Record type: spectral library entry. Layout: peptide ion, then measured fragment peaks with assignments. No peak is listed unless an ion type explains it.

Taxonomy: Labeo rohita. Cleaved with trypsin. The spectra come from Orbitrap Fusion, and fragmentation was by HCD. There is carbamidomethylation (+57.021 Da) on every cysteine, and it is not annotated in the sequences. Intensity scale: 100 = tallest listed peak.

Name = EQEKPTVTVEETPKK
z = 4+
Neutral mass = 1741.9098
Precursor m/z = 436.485
101.070 7 <imm Q>, 102.054 32 <a1>, 129.101 100 <y1-H2O>, 130.085 9 <y1-NH3>, 147.112 17 <y1>
240.097 28 <b2-H2O>, 241.081 7 <b2-NH3>, 275.206 13 <y2>, 327.201 8 <KPT internal>, 357.193 20 <y6-H2O²⁺>
366.196 8 <y6²⁺>, 372.258 59 <y3>, 415.732 11 <y7²⁺>, 466.254 8 <y8²⁺>, 473.306 24 <y4>
584.337 12 <y5-H2O>, 594.288 7 <b5-H2O>, 602.347 23 <y5>, 677.323 23 <b12-H2O²⁺>, 695.336 22 <b6-H2O>
713.375 23 <y6-H2O>, 731.387 91 <y6>, 794.404 8 <b7-H2O>, 830.453 17 <y7>, 931.500 12 <y8>
$$$$
Conf.: 99%

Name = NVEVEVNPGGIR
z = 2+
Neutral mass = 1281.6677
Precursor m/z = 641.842
102.054 11 <imm E>, 175.117 28 <y1>, 186.122 100 <a2>, 201.122 16 <VE-CO internal>, 214.117 51 <b2>
229.117 9 <VE internal>, 326.130 7 <b3-NH3>, 343.158 34 <b3>, 442.227 7 <b4>, 482.267 8 <y5-NH3>
499.297 24 <y5>, 613.338 27 <y6>, 712.403 39 <y7>, 841.444 60 <y8>, 940.509 54 <y9>
1051.546 13 <y10-H2O>, 1069.552 77 <y10>
$$$$
Conf.: 99%